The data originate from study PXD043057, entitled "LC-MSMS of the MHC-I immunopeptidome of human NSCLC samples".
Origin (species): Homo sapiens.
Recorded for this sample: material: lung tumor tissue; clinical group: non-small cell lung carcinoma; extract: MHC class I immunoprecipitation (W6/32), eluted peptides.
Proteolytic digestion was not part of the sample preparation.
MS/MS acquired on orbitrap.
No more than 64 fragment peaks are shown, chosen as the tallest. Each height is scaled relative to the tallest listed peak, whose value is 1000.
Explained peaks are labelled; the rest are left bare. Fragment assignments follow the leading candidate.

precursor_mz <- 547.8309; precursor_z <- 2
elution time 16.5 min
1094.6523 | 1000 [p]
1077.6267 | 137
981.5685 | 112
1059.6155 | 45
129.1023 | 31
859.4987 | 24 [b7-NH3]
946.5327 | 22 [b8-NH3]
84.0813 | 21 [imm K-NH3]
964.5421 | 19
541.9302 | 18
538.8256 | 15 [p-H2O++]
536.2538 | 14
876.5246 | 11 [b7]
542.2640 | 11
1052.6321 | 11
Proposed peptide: GLRRKQHSL (prob. 0.55) / none of these (prob. 0.45)